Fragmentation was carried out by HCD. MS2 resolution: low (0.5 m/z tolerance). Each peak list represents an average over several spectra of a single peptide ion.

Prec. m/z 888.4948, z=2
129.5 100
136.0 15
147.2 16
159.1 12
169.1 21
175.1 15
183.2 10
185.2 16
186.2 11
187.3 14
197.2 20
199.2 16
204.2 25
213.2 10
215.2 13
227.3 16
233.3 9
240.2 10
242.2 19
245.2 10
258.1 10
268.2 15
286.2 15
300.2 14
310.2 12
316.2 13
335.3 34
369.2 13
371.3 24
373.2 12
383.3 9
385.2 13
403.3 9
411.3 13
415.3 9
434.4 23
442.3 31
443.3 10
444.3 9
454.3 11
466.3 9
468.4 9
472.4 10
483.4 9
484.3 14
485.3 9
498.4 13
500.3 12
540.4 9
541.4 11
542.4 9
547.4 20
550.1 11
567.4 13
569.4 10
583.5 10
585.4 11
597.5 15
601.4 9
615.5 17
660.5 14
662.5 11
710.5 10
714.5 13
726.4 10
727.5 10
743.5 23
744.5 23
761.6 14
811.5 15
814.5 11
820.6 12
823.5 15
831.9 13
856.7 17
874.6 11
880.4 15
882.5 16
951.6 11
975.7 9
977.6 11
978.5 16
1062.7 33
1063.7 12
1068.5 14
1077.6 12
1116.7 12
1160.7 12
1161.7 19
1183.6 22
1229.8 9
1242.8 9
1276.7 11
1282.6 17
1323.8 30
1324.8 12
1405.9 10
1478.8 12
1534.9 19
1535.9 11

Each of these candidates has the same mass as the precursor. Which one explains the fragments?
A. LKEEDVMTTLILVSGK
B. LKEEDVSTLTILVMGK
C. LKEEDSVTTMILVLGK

LKEEDVSTLTILVMGK, listed as B. Match counts for b and y ions: 17 for A, 22 for B and 14 for C.

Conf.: very strong, 99%
Fragment assignments: y1 at 147.2, y2 at 204.2, y3 at 335.3, y4 at 434.4, y5 at 547.4, y6 at 660.5, y7 at 761.6, y8 at 874.6, y9 at 975.7, y10 at 1062.7, y11 at 1161.7, y12 at 1276.7, y13 at 1405.9, y14 at 1534.9, b2 at 242.2, b3 at 371.3, b4 at 500.3, b6 at 714.5, b10 at 1116.7, b11 at 1229.8, y7-17 at 744.5, b4-17 at 483.4, a4 at 472.4, b5 or b11(2+) at 615.5, y10 isotope at 1063.7, y14 isotope at 1535.9